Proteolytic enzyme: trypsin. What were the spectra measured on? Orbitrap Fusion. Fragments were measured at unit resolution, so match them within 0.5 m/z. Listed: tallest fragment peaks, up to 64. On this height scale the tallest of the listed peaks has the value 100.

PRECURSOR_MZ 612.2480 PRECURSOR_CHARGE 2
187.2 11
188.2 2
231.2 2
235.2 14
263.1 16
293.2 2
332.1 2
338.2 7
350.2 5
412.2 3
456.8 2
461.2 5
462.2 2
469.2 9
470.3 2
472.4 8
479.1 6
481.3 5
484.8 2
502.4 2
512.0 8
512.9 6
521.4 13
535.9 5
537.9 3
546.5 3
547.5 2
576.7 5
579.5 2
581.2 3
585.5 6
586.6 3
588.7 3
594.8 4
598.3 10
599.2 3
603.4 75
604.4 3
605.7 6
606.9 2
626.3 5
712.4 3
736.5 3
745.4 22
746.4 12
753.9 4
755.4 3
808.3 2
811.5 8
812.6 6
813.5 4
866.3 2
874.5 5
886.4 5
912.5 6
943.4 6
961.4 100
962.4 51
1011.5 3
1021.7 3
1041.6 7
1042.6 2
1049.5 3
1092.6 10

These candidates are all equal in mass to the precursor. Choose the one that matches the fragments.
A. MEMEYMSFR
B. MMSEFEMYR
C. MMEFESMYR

Best fit: B
b and y ions with a match: 4 for A, 16 for B and 10 for C.

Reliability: high
Explained peaks:
mz,ion
235.2,a2
263.1,b2
332.1,b3-H2O
338.2,y2
350.2,b3
461.2,b4-H2O
469.2,y3
470.3,y3 isotope
472.4,y7-H2O^2+
479.1,b4
481.3,y7^2+
581.2,y4-NH3
598.3,y4
599.2,y4 isotope
603.4,precursor-H2O^2+
626.3,b5
745.4,y5
746.4,y5 isotope
874.5,y6
886.4,b7
943.4,y7-H2O
961.4,y7
962.4,y7 isotope
1049.5,b8
1092.6,y8